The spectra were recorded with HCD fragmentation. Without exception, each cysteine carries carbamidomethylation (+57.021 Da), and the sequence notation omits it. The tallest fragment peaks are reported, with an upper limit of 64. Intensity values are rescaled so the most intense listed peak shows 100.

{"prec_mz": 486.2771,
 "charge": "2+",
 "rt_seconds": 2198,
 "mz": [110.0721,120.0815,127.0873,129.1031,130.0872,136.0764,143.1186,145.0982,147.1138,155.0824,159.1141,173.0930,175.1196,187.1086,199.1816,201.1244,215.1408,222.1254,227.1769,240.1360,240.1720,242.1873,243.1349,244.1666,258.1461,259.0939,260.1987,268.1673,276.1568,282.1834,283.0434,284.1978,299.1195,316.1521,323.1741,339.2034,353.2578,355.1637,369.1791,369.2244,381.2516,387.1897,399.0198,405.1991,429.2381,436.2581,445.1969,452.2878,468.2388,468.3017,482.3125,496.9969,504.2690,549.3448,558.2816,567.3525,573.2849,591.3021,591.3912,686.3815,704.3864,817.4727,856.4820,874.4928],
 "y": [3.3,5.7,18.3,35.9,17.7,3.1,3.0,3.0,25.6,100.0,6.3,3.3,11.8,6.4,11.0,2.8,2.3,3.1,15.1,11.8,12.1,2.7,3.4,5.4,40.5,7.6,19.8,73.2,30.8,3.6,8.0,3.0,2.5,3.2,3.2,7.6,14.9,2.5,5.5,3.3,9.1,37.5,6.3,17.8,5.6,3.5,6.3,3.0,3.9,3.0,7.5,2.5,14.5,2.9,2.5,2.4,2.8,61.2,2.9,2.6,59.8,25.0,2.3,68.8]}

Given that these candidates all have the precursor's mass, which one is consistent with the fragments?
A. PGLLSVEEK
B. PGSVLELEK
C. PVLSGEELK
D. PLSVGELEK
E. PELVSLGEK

A
b and y ion matches: 12 for A, 5 for B, 3 for C, 3 for D and 3 for E.

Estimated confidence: 99%
Ion assignments: b2 = 155.0824, b3 = 268.1673, y8 = 874.4928, y5 = 591.3021, y6 = 704.3864, y2-H2O = 258.1461, y3-H2O = 387.1897, y1-H2O = 129.1031, y2 = 276.1568, y1 = 147.1138, y7 = 817.4727, a2 = 127.0873, y3 = 405.1991, y1-NH3 = 130.0872, LL internal = 227.1769, a4 = 353.2578, y4 = 504.2690, a3 = 240.1720, LL-CO internal = 199.1816, b4 = 381.2516, EE internal = 259.0939, SV internal = 187.1086, SV-CO internal = 159.1141, SVEE internal = 445.1969, y8-NH3²⁺ = 429.2381, SVE internal = 316.1521, GLL internal = 284.1978, b6-H2O = 549.3448, LS internal = 201.1244, y6-H2O = 686.3815, b6 = 567.3525, y8-H2O = 856.4820